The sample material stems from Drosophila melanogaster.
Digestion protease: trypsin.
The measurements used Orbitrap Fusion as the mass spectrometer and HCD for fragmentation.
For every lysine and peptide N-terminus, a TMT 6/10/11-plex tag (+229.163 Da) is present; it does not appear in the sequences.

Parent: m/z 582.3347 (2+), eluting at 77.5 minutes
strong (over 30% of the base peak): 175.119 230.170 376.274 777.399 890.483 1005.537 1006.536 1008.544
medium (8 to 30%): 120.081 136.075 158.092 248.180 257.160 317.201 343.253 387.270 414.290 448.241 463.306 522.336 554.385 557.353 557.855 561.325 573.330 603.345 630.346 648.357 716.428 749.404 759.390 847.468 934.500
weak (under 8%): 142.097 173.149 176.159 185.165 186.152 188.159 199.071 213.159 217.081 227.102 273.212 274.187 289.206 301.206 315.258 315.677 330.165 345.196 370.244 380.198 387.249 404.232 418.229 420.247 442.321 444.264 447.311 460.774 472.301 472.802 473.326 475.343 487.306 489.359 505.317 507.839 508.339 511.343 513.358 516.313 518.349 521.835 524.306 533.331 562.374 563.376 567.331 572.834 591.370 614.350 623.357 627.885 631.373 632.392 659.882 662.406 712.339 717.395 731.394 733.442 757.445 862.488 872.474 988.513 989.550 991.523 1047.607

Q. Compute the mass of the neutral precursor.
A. Computed: 1162.655 Da. Method: (m/z − 1.00728) × 2.

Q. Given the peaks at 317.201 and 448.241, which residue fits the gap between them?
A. The spacing comes out at 131.040. That corresponds to methionine (M), residue mass 131.040.

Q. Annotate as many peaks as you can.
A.
777.40: b5
175.12: y1
230.17: cleaved tag
890.48: b6
561.33: b3
387.27: y3
648.36: b4
448.24: b2
317.20: b1
749.40: a5
847.47: y7
257.16: y2-17
716.43: y6
759.39: b5-18
630.35: b4-18
573.33: precursor-18^2
158.09: y1-17
603.35: y5
862.49: a6
989.55: b7
289.21: a1
420.25: a2
533.33: a3
274.19: y2
330.17: internal LSE
217.08: internal SE
185.17: internal LV-28
199.07: internal SE-18
213.16: internal LV
872.47: b6-18
370.24: y3-17
516.31: y4

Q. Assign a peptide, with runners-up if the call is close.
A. SMLSELVR
Match probability: 99%
Could also be: none in contention

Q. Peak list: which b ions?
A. b1, b2, b3, b4, b5, b6 and b7.

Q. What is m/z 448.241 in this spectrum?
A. Peak at m/z 448.241, assigned b2: the first 2 residues (SM), charge 1+.